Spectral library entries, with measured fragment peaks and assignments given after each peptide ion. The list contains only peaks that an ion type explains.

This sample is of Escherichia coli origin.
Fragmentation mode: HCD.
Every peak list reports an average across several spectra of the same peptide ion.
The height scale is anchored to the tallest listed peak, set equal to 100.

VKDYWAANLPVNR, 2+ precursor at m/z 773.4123
136.08; 12 "Y immonium"
159.09; 16 "W immonium"
175.12; 21 "y1"
228.17; 19 "b2"
244.13; 100 "int KD"
343.20; 21 "b3"
407.19; 8 "int KDY"
468.26; 8 "y4-NH3"
478.27; 8 "a4"
485.29; 45 "y4"
506.26; 8 "b4"
598.37; 13 "y5"
664.34; 9 "a5"
692.34; 8 "b5"
712.41; 23 "y6"
723.88; 18 "y12 2+"
763.38; 8 "b6"
764.90; 9 "parent-NH3 2+"
783.45; 46 "y7"
854.49; 81 "y8"
1040.57; 57 "y9"
1203.63; 30 "y10"
1318.66; 60 "y11"
Match probability: 0.99

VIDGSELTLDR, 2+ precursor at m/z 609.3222
84.04; 6 "E-H2O immonium"
86.10; 93 "L/I immonium"
102.06; 6 "E immonium"
158.09; 3 "y1-NH3"
175.12; 32 "y1"
185.16; 100 "a2"
213.16; 20 "b2"
290.15; 4 "y2"
328.19; 4 "b3"
403.23; 4 "y3"
504.28; 10 "y4"
617.36; 13 "y5"
746.40; 8 "y6"
833.44; 6 "y7"
890.46; 30 "y8"
987.47; 6 "y9-H2O"
1005.48; 78 "y9"
1118.57; 5 "y10"
Match probability: 0.99